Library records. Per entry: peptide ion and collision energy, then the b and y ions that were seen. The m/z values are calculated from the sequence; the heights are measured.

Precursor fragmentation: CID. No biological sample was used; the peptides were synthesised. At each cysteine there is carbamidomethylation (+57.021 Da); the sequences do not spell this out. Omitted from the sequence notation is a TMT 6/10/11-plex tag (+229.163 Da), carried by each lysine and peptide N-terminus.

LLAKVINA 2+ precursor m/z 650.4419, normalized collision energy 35
[343.254, 20] [b1]
[442.820, 10] [b4^2]
[456.338, 14] [b2]
[479.318, 19] [y7^2]
[492.355, 18] [b5^2]
[527.375, 10] [b3]
[548.897, 100] [b6^2]
[605.918, 4] [b7^2]
[773.508, 7] [y5]
[844.545, 10] [y6]
[884.633, 1] [b4]
[957.629, 11] [y7]
[983.702, 2] [b5]

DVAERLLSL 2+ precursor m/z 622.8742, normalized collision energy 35
[219.134, 12] [y2]
[345.197, 65] [b1]
[400.727, 82] [b5^2]
[444.266, 29] [b2]
[445.302, 6] [y4]
[457.269, 29] [b6^2]
[513.811, 82] [b7^2]
[515.303, 47] [b3]
[557.327, 100] [b8^2]
[601.403, 65] [y5]
[644.345, 47] [b4]
[730.446, 6] [y6]
[801.483, 35] [y7]
[900.551, 71] [y8]
[1026.615, 6] [b7]

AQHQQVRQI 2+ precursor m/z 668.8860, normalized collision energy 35
[301.207, 16] [b1]
[347.695, 4] [b4^2]
[411.725, 35] [b5^2]
[416.262, 8] [y3]
[429.266, 31] [b2]
[454.757, 2] [y7^2]
[461.259, 17] [b6^2]
[515.330, 15] [y4]
[518.786, 20] [y8^2]
[539.309, 100] [b7^2]
[566.325, 27] [b3]
[603.339, 30] [b8^2]
[643.389, 15] [y5]
[694.383, 18] [b4]
[771.447, 16] [y6]
[822.442, 17] [b5]
[908.506, 36] [y7]
[921.510, 21] [b6]
[1036.565, 24] [y8]
[1077.611, 2] [b7]

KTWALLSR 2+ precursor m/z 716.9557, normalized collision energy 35
[244.663, 3] [y4^2]
[262.151, 3] [y2]
[280.182, 1] [y5^2]
[375.235, 5] [y3]
[423.745, 3] [y7^2]
[473.300, 43] [b4^2]
[488.319, 6] [y4]
[529.842, 100] [b5^2]
[559.356, 14] [y5]
[586.384, 82] [b6^2]
[587.428, 29] [b1]
[629.900, 51] [b7^2]
[688.476, 21] [b2]
[745.436, 11] [y6]
[846.483, 31] [y7]
[874.555, 10] [b3]
[945.592, 23] [b4]
[1058.676, 21] [b5]
[1171.760, 16] [b6]
[1258.792, 30] [b7]

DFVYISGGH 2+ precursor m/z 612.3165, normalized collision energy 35
[213.098, 9] [y2]
[270.120, 11] [y3]
[345.197, 13] [b1]
[357.152, 30] [y4]
[366.687, 1] [y7^2]
[470.236, 10] [y5]
[492.266, 9] [b2]
[591.334, 100] [b3]
[633.299, 11] [y6]
[732.367, 5] [y7]
[754.397, 56] [b4]
[867.481, 54] [b5]
[879.436, 5] [y8]
[954.513, 23] [b6]
[1011.535, 15] [b7]
[1068.556, 75] [b8]

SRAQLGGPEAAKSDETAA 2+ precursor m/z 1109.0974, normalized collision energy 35
[473.303, 2] [b2]
[544.340, 1] [b3]
[672.399, 3] [b4]
[785.483, 4] [b5]
[812.980, 10] [b12^2]
[842.505, 5] [b6]
[856.496, 6] [b13^2]
[899.526, 6] [b7]
[914.010, 100] [b14^2]
[950.499, 6] [y7]
[978.531, 12] [b15^2]
[996.579, 2] [b8]
[1021.536, 9] [y8]
[1029.055, 9] [b16^2]
[1064.574, 19] [b17^2]
[1092.573, 9] [y9]
[1125.621, 14] [b9]
[1196.658, 4] [b10]
[1267.696, 5] [b11]
[1318.669, 3] [y11]
[1375.690, 3] [y12]
[1432.712, 6] [y13]
[1545.796, 2] [y14]
[1673.854, 1] [y15]
[1744.891, 2] [y16]

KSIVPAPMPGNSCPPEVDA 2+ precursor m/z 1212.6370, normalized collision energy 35
[530.246, 2] [y5]
[587.428, 11] [b1]
[627.298, 54] [y6]
[674.460, 10] [b2]
[775.960, 4] [b11^2]
[787.544, 39] [b3]
[819.476, 3] [b12^2]
[874.361, 2] [y8]
[886.613, 100] [b4]
[899.491, 18] [b13^2]
[948.018, 3] [b14^2]
[983.665, 3] [b5]
[988.404, 1] [y9]
[996.544, 1] [b15^2]
[1045.426, 2] [y10]
[1054.703, 55] [b6]
[1061.065, 30] [b16^2]
[1110.600, 30] [b17^2]
[1142.478, 55] [y11]
[1151.755, 2] [b7]
[1168.113, 67] [b18^2]
[1273.519, 1] [y12]
[1282.796, 83] [b8]
[1370.572, 22] [y13]
[1436.870, 4] [b10]
[1441.609, 2] [y14]
[1538.661, 39] [y15]
[1550.913, 10] [b11]
[1637.730, 14] [y16]
[1797.976, 28] [b13]
[1837.846, 1] [y18]

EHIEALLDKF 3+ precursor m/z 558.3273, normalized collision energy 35
[369.703, 16] [b4^2]
[405.221, 98] [b5^2]
[461.763, 100] [b6^2]
[496.272, 9] [b2]
[518.305, 24] [b7^2]
[523.344, 20] [y2]
[575.819, 31] [b8^2]
[609.356, 4] [b3]
[638.371, 47] [y3]
[738.398, 2] [b4]
[751.455, 24] [y4]
[754.448, 2] [b9^2]
[809.435, 4] [b5]
[864.539, 4] [y5]
[922.520, 4] [b6]
[935.576, 2] [y6]

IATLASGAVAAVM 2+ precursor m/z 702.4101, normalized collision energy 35
[628.423, 100] [b4]
[1013.619, 2] [b9]
[1155.693, 1] [b11]

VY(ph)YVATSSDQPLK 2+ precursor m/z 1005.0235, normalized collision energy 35
[329.239, 7] [b1]
[376.276, 45] [y1]
[458.769, 3] [y6^2]
[489.360, 12] [y2]
[502.285, 1] [y7^2]
[552.809, 1] [y8^2]
[572.268, 11] [b2]
[586.413, 54] [y3]
[588.327, 8] [y9^2]
[637.861, 2] [y10^2]
[714.471, 61] [y4]
[719.393, 4] [y11^2]
[735.332, 23] [b3]
[829.498, 11] [y5]
[834.400, 38] [b4]
[905.437, 37] [b5]
[916.530, 19] [y6]
[1093.517, 2] [b7]
[1104.610, 24] [y8]
[1175.647, 36] [y9]
[1180.549, 3] [b8]
[1274.715, 14] [y10]
[1295.576, 100] [b9]
[1423.634, 36] [b10]
[1437.779, 4] [y11]
[1520.687, 4] [b11]
[1633.771, 19] [b12]
[1680.808, 9] [y12]

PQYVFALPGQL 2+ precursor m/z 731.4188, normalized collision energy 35
[260.160, 1] [y2]
[414.235, 70] [y4]
[527.319, 9] [y5]
[598.356, 2] [y6]
[618.345, 2] [b3]
[717.413, 6] [b4]
[745.424, 3] [y7]
[864.482, 4] [b5]
[935.519, 9] [b6]
[1048.603, 100] [b7]

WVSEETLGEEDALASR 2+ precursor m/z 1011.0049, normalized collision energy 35
[333.188, 3] [y3]
[416.250, 42] [b1]
[446.272, 3] [y4]
[515.318, 35] [b2]
[517.309, 100] [y5]
[602.350, 16] [b3]
[632.336, 18] [y6]
[645.812, 1] [y12^2]
[731.393, 33] [b4]
[761.379, 28] [y7]
[860.435, 50] [b5]
[890.421, 9] [y8]
[947.443, 56] [y9]
[961.483, 39] [b6]
[1060.527, 23] [y10]
[1074.567, 36] [b7]
[1131.588, 16] [b8]
[1161.575, 44] [y11]
[1260.631, 27] [b9]
[1290.617, 32] [y12]
[1389.674, 15] [b10]
[1419.660, 15] [y13]
[1504.700, 66] [b11]
[1506.692, 62] [y14]
[1575.738, 9] [b12]
[1605.760, 39] [y15]
[1688.822, 7] [b13]
[1759.859, 4] [b14]
[1846.891, 6] [b15]

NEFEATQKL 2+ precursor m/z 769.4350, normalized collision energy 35
[344.213, 15] [b1]
[473.256, 38] [b2]
[489.360, 18] [y2]
[617.418, 15] [y3]
[620.324, 18] [b3]
[703.888, 100] [b8^2]
[718.466, 22] [y4]
[749.367, 44] [b4]
[789.503, 40] [y5]
[820.404, 19] [b5]
[918.546, 22] [y6]
[921.452, 11] [b6]
[1049.510, 13] [b7]
[1065.614, 38] [y7]
[1194.657, 12] [y8]

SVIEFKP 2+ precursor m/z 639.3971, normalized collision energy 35
[317.202, 7] [b1]
[416.271, 9] [b2]
[473.328, 7] [y2]
[529.355, 9] [b3]
[581.865, 100] [b6^2]
[620.397, 14] [y3]
[658.397, 12] [b4]
[749.440, 9] [y4]
[805.466, 6] [b5]
[862.524, 10] [y5]
[961.592, 5] [y6]